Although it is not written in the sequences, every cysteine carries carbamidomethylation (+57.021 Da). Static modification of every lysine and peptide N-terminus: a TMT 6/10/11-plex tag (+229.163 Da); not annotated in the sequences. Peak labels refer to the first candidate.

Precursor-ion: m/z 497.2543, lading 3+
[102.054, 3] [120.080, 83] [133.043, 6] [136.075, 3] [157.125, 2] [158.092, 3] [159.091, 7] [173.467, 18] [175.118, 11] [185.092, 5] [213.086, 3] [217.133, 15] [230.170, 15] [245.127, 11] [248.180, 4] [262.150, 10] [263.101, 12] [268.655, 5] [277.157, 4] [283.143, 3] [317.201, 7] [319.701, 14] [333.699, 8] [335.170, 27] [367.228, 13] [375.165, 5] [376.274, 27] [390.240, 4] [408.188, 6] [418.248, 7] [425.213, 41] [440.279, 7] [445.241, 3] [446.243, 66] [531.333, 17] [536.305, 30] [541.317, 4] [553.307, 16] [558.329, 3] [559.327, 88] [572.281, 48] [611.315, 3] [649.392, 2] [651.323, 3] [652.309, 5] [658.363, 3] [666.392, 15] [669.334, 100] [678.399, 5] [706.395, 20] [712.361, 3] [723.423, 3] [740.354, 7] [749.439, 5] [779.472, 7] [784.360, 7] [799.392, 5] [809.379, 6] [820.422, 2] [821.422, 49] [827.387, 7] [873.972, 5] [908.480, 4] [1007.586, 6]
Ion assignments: y1 +R (175.118), y2 +S (262.150), y3 +Y (425.213), y4 +F (572.281), y5 +P (669.334), y5^2+ (335.170), y6 +D (784.360), b1 +S (317.201), b2 +E (446.243), b3 +L (559.327), b4 +F (706.395), b5 +D (821.422), y1-NH3 (158.092), y2-NH3 (245.127), y3-NH3 (408.188), y5-H2O (651.323), y5-NH3 (652.309), b3-H2O (541.317), a2 (418.248), a3 (531.333), a4 (678.399), int. DP-CO (185.092), int. DP (213.086), int. FD (263.101), immonium E (102.054), immonium F (120.080), immonium Y (136.075), whole tag (230.170)
Shortlist:
1. SELFDPFYSR, confident
Molecular formula: C67[13C]4H101N14[15N]O20 | Matched intensity: 70% | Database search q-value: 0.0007 | Protein: Putative cytochrome c oxidase assembly protein (CTHT_0043040, G0SAP7) | Residues: 347-356

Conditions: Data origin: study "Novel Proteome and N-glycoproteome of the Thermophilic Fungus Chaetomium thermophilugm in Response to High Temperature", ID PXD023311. The sample was taken from Thermochaetoides thermophila. The sample: strain: CGMCC 3.17990; material: mycelium; medium: CCM medium; time: 3 days growth; temperature: 30, 50 and 55 °C mixed in one TMT set; fraction: 6. Proteolytic enzyme: trypsin. MS/MS on Q Exactive Plus, fragmentation by HCD.